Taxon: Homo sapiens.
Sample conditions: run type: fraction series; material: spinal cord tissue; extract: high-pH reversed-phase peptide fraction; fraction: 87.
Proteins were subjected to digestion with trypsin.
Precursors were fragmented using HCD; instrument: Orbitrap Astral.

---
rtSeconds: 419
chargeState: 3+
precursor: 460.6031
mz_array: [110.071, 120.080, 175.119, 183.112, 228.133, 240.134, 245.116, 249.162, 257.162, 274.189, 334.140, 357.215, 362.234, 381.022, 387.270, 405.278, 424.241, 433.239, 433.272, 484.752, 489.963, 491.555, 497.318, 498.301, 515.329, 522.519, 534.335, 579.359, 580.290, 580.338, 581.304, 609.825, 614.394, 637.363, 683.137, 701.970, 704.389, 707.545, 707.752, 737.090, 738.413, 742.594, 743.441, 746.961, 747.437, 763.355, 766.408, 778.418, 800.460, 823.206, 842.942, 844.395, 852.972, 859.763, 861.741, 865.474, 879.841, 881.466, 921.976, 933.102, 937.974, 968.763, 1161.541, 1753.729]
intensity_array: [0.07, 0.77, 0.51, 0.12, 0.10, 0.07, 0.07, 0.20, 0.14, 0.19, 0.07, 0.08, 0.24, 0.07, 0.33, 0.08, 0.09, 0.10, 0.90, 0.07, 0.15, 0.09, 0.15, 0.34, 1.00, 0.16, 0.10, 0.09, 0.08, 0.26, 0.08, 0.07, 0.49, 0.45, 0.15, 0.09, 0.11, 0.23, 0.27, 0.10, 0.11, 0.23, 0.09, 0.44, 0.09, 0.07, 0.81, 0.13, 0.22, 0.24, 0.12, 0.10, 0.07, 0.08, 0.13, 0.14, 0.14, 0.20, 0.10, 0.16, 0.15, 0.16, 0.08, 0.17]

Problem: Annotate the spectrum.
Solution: 175.119 y(1), 274.189 y(2), 387.270 y(3), 515.329 y(4), 614.394 y(5), 743.441 y(6), 800.460 y(7), 362.234 b(1), 433.272 b(2), 580.338 b(3), 637.363 b(4), 766.408 b(5), 865.474 b(6), 257.162 y(2)-NH3, 497.318 y(4)-H2O, 498.301 y(4)-NH3, 405.278 a(2), 738.413 a(5), 228.133 int(VQ), 334.140 int(FGE), 120.080 immonium F

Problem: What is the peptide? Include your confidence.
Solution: (tmtpro)-GAFGEVQLVR - near certain

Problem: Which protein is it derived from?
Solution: Rho-associated protein kinase 1 (ROCK1, Q13464), residues 85 to 94 (shared; other genes: 1).

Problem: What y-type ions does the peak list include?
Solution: y1, y2, y3, y4, y5, y6 and y7.

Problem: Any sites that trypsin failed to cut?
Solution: The peptide contains none.